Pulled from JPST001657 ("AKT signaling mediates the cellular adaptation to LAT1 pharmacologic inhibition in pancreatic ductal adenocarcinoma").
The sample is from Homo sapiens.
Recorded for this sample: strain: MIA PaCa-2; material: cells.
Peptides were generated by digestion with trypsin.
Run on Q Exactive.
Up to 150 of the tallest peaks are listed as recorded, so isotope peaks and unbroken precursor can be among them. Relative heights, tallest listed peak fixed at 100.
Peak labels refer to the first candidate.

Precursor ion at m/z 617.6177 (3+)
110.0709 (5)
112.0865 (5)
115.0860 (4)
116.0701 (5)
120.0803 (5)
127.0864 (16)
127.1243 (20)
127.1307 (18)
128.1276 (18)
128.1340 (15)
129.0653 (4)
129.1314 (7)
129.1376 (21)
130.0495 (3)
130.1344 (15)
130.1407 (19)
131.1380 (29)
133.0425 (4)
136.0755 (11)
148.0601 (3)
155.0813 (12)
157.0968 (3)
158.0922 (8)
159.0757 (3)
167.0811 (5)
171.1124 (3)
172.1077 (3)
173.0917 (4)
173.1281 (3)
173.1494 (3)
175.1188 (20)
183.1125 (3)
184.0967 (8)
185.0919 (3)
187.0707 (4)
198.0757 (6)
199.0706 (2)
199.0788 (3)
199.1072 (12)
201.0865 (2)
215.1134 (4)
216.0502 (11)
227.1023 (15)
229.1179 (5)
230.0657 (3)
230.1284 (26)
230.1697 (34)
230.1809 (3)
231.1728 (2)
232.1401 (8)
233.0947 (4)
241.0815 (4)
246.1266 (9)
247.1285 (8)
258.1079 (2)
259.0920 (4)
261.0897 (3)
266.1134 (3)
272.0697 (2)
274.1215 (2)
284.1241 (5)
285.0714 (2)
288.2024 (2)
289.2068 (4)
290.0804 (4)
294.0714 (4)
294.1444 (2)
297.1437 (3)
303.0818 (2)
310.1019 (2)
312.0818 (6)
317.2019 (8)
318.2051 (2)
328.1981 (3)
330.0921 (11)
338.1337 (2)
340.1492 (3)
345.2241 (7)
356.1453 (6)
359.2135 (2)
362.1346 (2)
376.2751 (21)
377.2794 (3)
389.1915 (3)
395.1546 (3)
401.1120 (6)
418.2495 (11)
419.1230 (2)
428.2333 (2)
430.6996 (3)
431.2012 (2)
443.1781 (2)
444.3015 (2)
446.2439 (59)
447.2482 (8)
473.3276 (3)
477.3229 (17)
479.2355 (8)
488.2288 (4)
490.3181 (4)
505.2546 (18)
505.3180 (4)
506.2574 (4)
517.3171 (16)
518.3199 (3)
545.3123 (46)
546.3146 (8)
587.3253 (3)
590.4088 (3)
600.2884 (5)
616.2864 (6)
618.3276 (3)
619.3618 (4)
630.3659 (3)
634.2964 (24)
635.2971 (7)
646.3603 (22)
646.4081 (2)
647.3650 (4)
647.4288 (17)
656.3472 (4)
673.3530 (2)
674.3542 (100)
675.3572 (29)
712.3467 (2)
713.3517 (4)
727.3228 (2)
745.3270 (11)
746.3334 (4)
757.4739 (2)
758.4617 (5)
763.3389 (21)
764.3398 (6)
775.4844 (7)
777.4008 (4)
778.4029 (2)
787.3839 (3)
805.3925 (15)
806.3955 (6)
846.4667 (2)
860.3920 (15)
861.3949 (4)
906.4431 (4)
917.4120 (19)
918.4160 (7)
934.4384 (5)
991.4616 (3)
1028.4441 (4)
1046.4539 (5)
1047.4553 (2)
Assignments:
y1 +R 175.1188
y2 +G 232.1401
y3 +L 345.2241
y4 +C[+57.0215] 505.2546
y5 +E 634.2964
y6 +E 763.3389
y7 +P 860.3920
y7²⁺ 430.6996
y8 +G 917.4120
y9 +E 1046.4539
b1 +[+229.1629]-S 317.2019
b2 +E 446.2439
b3 +V 545.3123
b4 +E 674.3542
b5 +M 805.3925
b6 +E 934.4384
b7 +G 991.4616
y1-NH3 158.0922
y2-NH3 215.1134
y3-NH3 328.1981
y4-NH3 488.2288
y6-H2O 745.3270
y9-H2O 1028.4441
b2-H2O 428.2333
b4-H2O 656.3472
b5-H2O 787.3839
a1 289.2068
a2 418.2495
a3 517.3171
a4 646.3603
a5 777.4008
a6 906.4431
internal-GP-CO 127.0864
internal-GP 155.0813
internal-EG-CO 159.0757
internal-LG 171.1124
internal-EG 187.0707
internal-PE-CO 199.1072
internal-PE 227.1023
internal-EV 229.1179
internal-EM-CO 233.0947
internal-EE-H2O 241.0815
internal-C[+57.0215]L-CO 246.1266
internal-EE 259.0920
internal-EM 261.0897
internal-EGP-H2O 266.1134
internal-EC[+57.0215]-H2O 272.0697
internal-C[+57.0215]L 274.1215
internal-EGP 284.1241
internal-EC[+57.0215] 290.0804
internal-PEE-H2O 338.1337
internal-PEE 356.1453
internal-EEC[+57.0215]-H2O 401.1120
internal-EEC[+57.0215] 419.1230
R-NH3 immonium 112.0865
C(cam) immonium 133.0425
whole tag 230.1697
tag reporter 127.1243
tag reporter 127.1307
tag reporter 128.1276
tag reporter 128.1340
tag reporter 129.1314
tag reporter 129.1376
tag reporter 130.1344
tag reporter 130.1407
tag reporter 131.1380
whole tag+i 231.1728
b1+i 318.2051
y7²⁺+i 431.2012
b2+i 447.2482
y4+i 506.2574
a3+i 518.3199
b3+i 546.3146
y5+i 635.2971
a4+i 647.3650
b4+i 675.3572
y6-H2O+i 746.3334
y6+i 764.3398
a5+i 778.4029
b5+i 806.3955
y7+i 861.3949
y8+i 918.4160
y9+i 1047.4553
Proposed peptide: [+229.1629]-SEVEMEGPEEC[+57.0215]LGR
Reliability: 99%
Not ruled out: none
Mods: a TMT 6/10/11-plex tag on the N-terminus and carbamidomethylation on C11 | Mass error: -4.1 ppm | Matched intensity: 74% | From protein: Bromodomain adjacent to zinc finger domain protein 2A (BAZ2A, Q9UIF9) | Measured neutral mass: 1849.831 Da | Order taken from the database: none